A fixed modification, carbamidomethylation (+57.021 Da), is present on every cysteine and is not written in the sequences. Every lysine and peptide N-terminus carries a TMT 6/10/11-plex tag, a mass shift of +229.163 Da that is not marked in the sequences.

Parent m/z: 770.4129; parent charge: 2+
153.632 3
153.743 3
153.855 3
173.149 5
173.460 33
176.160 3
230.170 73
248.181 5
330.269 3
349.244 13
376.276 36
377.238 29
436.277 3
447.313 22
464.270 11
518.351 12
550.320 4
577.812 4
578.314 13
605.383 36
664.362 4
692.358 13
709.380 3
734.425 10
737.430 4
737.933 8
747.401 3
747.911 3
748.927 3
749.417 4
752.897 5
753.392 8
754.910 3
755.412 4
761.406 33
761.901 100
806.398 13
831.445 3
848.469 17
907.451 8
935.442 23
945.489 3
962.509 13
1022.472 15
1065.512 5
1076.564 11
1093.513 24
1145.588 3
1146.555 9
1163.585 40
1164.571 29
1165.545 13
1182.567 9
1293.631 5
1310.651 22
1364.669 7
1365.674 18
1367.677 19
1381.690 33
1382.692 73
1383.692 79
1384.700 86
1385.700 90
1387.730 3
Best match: FSNNNESAAK [0.99]
Mods: only the fixed ones
Elemental formula: C60[13C]8H108N16[15N]2O22
Calculated monoisotopic mass: 1538.8095 Da
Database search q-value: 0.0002
Identified fragments:
m/z 230.170: cleaved tag
m/z 349.244: a1
m/z 376.276: y1
m/z 377.238: b1
m/z 436.277: a2
m/z 447.313: y2
m/z 464.270: b2
m/z 518.351: y3
m/z 550.320: a3
m/z 578.314: b3
m/z 605.383: y4
m/z 664.362: a4
m/z 692.358: b4
m/z 734.425: y5
m/z 761.406: precursor-H2O++
m/z 761.901: precursor-NH3++
m/z 806.398: b5
m/z 831.445: y6-NH3
m/z 848.469: y6
m/z 907.451: a6
m/z 935.442: b6
m/z 945.489: y7-NH3
m/z 962.509: y7
m/z 1022.472: b7
m/z 1065.512: a8
m/z 1093.513: b8
m/z 1163.585: y9

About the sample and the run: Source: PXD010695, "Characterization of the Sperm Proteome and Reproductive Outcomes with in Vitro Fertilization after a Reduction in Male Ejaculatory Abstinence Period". Source organism: Homo sapiens. Sample details: material: sperm from semen; clinical group: normal. The digesting enzyme was trypsin. The spectra come from Orbitrap Fusion, and fragmentation was by HCD.